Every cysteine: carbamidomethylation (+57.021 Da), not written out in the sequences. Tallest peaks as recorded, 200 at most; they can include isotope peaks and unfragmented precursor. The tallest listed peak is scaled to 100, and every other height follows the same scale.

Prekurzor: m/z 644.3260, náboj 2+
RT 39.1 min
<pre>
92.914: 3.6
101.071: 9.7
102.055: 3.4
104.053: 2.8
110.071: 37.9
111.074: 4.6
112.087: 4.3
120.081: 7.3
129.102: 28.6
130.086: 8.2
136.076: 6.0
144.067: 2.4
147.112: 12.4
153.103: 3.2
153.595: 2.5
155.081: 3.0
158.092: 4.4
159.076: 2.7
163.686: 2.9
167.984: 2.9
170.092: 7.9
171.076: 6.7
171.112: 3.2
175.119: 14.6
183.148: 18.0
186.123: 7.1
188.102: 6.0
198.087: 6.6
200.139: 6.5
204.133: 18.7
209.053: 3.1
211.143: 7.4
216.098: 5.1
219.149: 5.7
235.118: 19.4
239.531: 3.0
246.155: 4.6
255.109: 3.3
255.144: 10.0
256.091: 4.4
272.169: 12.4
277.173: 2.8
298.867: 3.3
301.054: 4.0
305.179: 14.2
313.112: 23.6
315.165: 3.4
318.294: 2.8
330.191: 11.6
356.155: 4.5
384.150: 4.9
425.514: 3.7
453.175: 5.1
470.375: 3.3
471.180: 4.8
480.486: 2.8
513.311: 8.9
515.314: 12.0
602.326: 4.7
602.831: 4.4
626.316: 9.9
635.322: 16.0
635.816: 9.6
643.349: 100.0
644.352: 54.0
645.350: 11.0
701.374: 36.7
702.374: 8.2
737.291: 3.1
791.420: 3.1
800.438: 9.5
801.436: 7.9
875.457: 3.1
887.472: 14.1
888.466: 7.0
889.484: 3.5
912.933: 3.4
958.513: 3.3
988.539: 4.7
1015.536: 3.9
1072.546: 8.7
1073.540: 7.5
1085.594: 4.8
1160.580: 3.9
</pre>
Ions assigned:
175.119	y1 +R
272.169	y2 +P
513.311	y5 +GAL
701.374	y7 +GM
800.438	y8 +V
887.472	y9 +S
958.513	y10 +A
1015.536	y11 +G
1072.546	y12 +G
216.098	b2 +QS
158.092	y1-NH3
255.144	y2-NH3
198.087	b2-H2O
255.109	b3-H2O
256.091	b3-NH3
313.112	b4-NH3
384.150	b5-NH3
471.180	b6-NH3
101.071	a1
188.102	a2
635.322	precursor-H2O++
315.165	internal GASV
104.053	imm(M)
112.087	imm(R-NH3)
702.374	y7 iso1
801.436	y8 iso1
1073.540	y12 iso1
Suggested sequence: QSGGASVGMGALPR
Posterior probability: 0.99
Elemental formula: C52H90N18O18S | Matched intensity: 31% | Bonds covered: 9 of 13 | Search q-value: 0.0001 | Neutral mass: 1286.637 Da | Stretches of unproven order: Q1-S2, G8-M9, G10-L12

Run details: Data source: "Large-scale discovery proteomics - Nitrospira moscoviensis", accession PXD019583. The sample was obtained from Nitrospira moscoviensis. Recorded for this sample: run type: fraction series; strain: M-1; genome: NZ_CP011801.1; material: cells; medium: NOB mineral salts medium with nitrite; setting: membrane bioreactor, steady state; extract: soluble protein fraction, high pH reversed-phase fractionated; fraction: high pH fraction 4. Protease: trypsin. Acquisition instrument: Q Exactive.